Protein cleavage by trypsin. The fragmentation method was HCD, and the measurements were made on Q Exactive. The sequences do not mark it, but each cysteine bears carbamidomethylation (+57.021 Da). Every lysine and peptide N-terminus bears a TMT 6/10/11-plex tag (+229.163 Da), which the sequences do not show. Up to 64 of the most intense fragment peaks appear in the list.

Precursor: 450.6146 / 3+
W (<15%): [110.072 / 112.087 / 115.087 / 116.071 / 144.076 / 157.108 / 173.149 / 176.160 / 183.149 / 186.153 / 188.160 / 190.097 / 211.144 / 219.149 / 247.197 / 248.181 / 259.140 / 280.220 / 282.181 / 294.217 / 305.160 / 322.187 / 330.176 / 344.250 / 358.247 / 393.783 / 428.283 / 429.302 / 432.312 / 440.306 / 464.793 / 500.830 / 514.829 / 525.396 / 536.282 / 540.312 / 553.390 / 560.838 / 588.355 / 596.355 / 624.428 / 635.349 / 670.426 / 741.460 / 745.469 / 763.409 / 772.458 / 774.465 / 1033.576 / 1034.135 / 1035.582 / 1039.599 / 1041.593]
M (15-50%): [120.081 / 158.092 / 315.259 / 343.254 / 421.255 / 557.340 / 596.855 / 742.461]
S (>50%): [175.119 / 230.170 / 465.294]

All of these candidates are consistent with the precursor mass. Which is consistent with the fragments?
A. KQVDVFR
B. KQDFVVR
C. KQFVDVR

Option: A; peptide: KQVDVFR.

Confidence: 99%
Assigned peaks: y1 at 175.119, y2 at 322.187, y3 at 421.255, y4 at 536.282, y5 at 635.349, y6 at 763.409, b1++ at 294.217, b2++ at 358.247, b4++ at 465.294, b5++ at 514.829, y1-H2O at 157.108, y1-NH3 at 158.092, y2-NH3 at 305.160, imm(R-NH3) at 112.087, imm(F) at 120.081, cleaved tag at 230.170